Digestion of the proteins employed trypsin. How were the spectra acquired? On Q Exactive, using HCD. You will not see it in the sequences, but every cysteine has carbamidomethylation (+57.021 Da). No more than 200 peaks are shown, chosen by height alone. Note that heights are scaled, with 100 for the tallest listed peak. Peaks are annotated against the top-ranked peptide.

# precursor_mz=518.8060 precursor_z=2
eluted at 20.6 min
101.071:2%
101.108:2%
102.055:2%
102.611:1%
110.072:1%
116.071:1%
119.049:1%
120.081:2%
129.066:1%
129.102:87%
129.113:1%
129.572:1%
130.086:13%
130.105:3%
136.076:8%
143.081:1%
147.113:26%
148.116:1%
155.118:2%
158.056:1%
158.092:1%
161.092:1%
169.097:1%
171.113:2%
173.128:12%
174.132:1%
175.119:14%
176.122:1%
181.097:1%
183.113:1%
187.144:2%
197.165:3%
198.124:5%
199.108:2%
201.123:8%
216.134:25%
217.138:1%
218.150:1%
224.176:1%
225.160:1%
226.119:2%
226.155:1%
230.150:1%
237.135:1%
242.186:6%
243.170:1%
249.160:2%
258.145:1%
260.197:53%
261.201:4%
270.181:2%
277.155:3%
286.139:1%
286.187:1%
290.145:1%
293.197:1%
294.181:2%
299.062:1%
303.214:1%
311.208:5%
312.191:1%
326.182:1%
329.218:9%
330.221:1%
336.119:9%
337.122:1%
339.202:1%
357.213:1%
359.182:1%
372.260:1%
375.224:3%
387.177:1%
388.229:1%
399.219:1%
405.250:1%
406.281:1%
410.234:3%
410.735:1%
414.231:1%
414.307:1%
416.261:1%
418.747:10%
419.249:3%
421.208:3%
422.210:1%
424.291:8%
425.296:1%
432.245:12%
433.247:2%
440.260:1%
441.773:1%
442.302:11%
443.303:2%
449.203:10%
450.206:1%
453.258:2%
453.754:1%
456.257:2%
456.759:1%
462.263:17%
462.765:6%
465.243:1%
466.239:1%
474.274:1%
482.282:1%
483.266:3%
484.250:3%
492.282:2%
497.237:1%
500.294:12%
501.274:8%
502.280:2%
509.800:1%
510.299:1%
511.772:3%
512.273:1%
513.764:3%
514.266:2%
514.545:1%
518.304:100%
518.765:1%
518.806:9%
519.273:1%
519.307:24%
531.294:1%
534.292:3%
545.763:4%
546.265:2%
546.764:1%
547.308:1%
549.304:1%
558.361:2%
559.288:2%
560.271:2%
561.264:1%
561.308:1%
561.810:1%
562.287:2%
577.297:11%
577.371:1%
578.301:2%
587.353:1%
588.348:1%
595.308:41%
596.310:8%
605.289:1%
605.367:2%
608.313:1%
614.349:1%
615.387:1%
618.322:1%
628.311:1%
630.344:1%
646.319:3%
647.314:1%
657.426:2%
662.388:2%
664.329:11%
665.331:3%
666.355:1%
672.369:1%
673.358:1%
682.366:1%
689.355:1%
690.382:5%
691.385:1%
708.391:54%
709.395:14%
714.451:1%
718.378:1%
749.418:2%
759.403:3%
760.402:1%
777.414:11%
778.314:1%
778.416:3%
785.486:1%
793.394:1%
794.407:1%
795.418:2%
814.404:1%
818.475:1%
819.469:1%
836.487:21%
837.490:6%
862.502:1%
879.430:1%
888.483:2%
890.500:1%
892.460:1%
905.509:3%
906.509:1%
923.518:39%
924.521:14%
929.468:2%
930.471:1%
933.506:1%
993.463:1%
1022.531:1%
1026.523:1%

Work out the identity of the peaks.
101.108 = immonium K, 129.102 = y1-H2O, 130.086 = y1-NH3, 136.076 = immonium Y, 147.113 = y1, 148.116 = y1+i, 173.128 = a2, 174.132 = a2+i, 183.113 = b2-H2O, 198.124 = internal-SK-H2O, 201.123 = b2, 216.134 = internal-SK, 217.138 = internal-SK+i, 242.186 = y2-H2O, 243.170 = y2-NH3, 249.160 = internal-LY-CO, 260.197 = y2, 261.201 = y2+i, 277.155 = internal-LY, 286.139 = internal-GDL, 294.181 = b5-H2O^2, 311.208 = b3-H2O, 312.191 = b3-NH3, 329.218 = b3, 330.221 = b3+i, 336.119 = internal-YGD, 337.122 = internal-YGD+i, 357.213 = y3-H2O, 375.224 = y3, 405.250 = internal-KLY, 410.234 = y7-NH3^2, 410.735 = y7-NH3^2+i, 414.231 = y4-H2O, 414.307 = a4, 418.747 = y7^2, 419.249 = y7^2+i, 424.291 = b4-H2O, 425.296 = b4-H2O+i, 432.245 = y4, 433.247 = y4+i, 442.302 = b4, 443.303 = b4+i, 449.203 = internal-LYGD, 450.206 = internal-LYGD+i, 453.258 = y8-H2O^2, 453.754 = y8-NH3^2, 462.263 = y8^2, 462.765 = y8^2+i, 492.282 = internal-SKLY, 509.800 = prec-H2O^2, 510.299 = prec-H2O^2+i, 518.806 = prec^2, 577.297 = y5-H2O, 577.371 = a5, 578.301 = y5-H2O+i, 587.353 = b5-H2O, 595.308 = y5, 596.310 = y5+i, 605.367 = b5, 662.388 = b6, 690.382 = y6-H2O, 691.385 = y6-H2O+i, 708.391 = y6, 709.395 = y6+i, 749.418 = a7, 759.403 = b7-H2O, 760.402 = b7-H2O+i, 777.414 = b7, 778.416 = b7+i, 818.475 = y7-H2O, 836.487 = y7, 837.490 = y7+i, 862.502 = a8, 890.500 = b8, 905.509 = y8-H2O, 906.509 = y8-H2O+i, 923.518 = y8, 924.521 = y8+i

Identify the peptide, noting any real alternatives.
ISKLYGDLK
Estimated confidence: firm, 99%
Could also be: none in contention

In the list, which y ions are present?
y1, y2, y3, y4, y5, y6, y7 and y8.